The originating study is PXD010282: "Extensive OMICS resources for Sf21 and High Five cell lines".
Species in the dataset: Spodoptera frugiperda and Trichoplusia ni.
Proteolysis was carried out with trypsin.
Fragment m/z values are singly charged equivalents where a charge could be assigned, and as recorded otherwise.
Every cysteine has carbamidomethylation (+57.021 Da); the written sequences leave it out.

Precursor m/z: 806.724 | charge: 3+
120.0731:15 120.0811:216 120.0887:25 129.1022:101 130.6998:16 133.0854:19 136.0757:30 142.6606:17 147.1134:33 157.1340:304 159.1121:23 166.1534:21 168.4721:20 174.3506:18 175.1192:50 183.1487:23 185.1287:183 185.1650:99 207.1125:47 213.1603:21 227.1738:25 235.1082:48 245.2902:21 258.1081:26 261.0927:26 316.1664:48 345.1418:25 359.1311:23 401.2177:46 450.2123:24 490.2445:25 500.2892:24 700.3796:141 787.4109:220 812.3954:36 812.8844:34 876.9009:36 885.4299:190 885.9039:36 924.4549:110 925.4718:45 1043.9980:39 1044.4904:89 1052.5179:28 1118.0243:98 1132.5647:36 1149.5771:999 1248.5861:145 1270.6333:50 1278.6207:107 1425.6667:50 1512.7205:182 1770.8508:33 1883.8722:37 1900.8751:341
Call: AIFSVMEQSFEPQHSPIWER
Conf.: confident, 99%
PTMs: none
Theoretical neutral mass: 2417.1474 Da
Bonds covered: 14 of 19
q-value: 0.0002
From protein: Uncharacterized protein LOC113503664 (LOC113503664, A0A7E5WL72)
Protein positions: 384-403
Residues whose order the peaks leave open: A1-I2, S4-V5, E7-Q8, P16-I17, W18-E19
Annotated peaks: 120.08 = imm. F; 157.13 = a2; 175.12 = y1; 185.13 = b2; 207.11 = internal FS-CO; 235.11 = internal FS; 258.11 = internal EQ; 261.09 = internal ME; 345.14 = internal EQS; 401.22 = b4-H2O; 450.21 = internal PQHS; 490.24 = y3; 500.29 = b5-H2O; 700.38 = y5; 787.41 = y6; 812.40 = y13-NH3²⁺; 876.90 = y14-NH3²⁺; 885.43 = y14²⁺; 924.45 = y7; 1044.00 = y17²⁺; 1052.52 = y8; 1132.56 = y9-NH3; 1149.58 = y9; 1278.62 = y10; 1425.67 = y11; 1512.72 = y12; 1883.87 = y15-NH3; 1900.88 = y15